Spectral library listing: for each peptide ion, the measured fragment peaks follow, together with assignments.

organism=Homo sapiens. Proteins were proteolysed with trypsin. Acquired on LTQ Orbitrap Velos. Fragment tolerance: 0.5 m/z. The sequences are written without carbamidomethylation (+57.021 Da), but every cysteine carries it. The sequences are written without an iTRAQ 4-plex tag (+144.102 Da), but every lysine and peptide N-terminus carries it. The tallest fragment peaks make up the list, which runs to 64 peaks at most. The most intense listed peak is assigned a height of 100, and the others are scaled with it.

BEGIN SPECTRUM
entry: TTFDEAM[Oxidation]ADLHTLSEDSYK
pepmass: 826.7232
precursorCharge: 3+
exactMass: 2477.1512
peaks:
291.29, 16 = y1
541.39, 68 = y3
603.39, 20 = y9-H2O++
609.30, 60 = b4
610.42, 14 = b4 iso1
656.38, 53 = y4
657.51, 18 = y4 iso1
660.27, 22
697.01, 28 = b11++
712.02, 15
712.99, 35
724.71, 15
734.06, 21
738.43, 29 = b5
748.65, 44
751.69, 22
763.18, 22
770.48, 17
772.81, 16
778.69, 18
782.25, 20
785.47, 25 = y5
790.36, 16
791.46, 23 = b6-H2O
796.55, 18
798.57, 17
799.70, 14
800.60, 27
804.36, 27
805.82, 56
808.56, 36
809.52, 61 = b6
810.55, 20 = b6 iso1
812.66, 15
814.79, 14
818.38, 34
838.61, 16 = b14-H2O++
854.58, 24
872.42, 100 = y6
873.42, 39 = y6 iso1
874.43, 38
935.82, 39 = y15++
936.82, 20
969.59, 17 = b16++
970.84, 19
985.54, 60 = y7
986.61, 23 = y7 iso1
987.60, 18
992.64, 15
997.16, 14
1027.59, 16 = b8
1067.43, 15
1078.54, 19
1085.91, 27
1086.67, 80 = y8
1087.57, 39 = y8 iso1
1088.48, 32
1091.42, 15
1142.55, 65 = b9
1143.45, 58 = b9 iso1
1144.51, 36
1223.61, 14 = y9
1255.44, 15
1256.57, 36
END SPECTRUM
How sure: 0.99